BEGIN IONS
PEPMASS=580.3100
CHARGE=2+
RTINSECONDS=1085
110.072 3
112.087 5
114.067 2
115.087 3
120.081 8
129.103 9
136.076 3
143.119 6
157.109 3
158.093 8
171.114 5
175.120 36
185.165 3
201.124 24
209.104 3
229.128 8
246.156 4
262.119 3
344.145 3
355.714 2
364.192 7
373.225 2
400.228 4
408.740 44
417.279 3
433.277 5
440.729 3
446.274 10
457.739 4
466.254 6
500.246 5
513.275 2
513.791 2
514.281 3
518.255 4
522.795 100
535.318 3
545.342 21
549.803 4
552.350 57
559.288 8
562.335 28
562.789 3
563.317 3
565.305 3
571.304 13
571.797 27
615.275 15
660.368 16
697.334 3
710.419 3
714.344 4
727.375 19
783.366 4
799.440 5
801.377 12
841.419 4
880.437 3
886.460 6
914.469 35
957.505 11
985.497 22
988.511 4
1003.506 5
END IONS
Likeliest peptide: DLDRDVSLAR - 99%
PTMs: none
Elemental formula: C47H82N16O18
Calculated mass: 1158.5993 Da
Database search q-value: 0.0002
Protein: Pantothenate synthetase (panC, A0A1M6DZG7)
Neutral mass: 1158.605 Da
Marked peaks: imm. R-NH3 at 112.087, y(1)-H2O at 157.109, y(1)-NH3 at 158.093, y(1) at 175.120, a(2) at 201.124, y(2)-NH3 at 229.128, y(2) at 246.156, b(3) at 344.145, y(7)-NH3²⁺ at 400.228, y(7)²⁺ at 408.740, y(4) at 446.274, b(8)²⁺ at 457.739, y(8)²⁺ at 466.254, b(4) at 500.246, y(9)-H2O²⁺ at 513.791, y(9)-NH3²⁺ at 514.281, y(9)²⁺ at 522.795, y(5) at 545.342, precursor-H2O²⁺ at 571.304, precursor-NH3²⁺ at 571.797, b(5) at 615.275, y(6) at 660.368, b(6) at 714.344, b(7)-H2O at 783.366, y(7)-NH3 at 799.440, b(7) at 801.377, a(8) at 886.460, b(8) at 914.469, a(9) at 957.505, b(9) at 985.497

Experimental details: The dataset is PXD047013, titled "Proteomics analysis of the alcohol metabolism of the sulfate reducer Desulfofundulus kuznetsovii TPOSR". Organism of origin: Desulfofundulus sp. TPOSR. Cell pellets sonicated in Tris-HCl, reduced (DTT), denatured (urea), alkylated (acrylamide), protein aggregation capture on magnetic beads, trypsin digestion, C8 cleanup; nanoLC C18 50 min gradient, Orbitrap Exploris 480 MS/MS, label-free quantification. Experimental condition: strain: TPOSR (DSM 110707); genome: GCF_011393055.1; material: cells; treatment: lactate (20 mM) as electron donor; time: mid-exponential phase. The sample was digested using trypsin. Which instrument and fragmentation? Orbitrap Exploris 480 and HCD.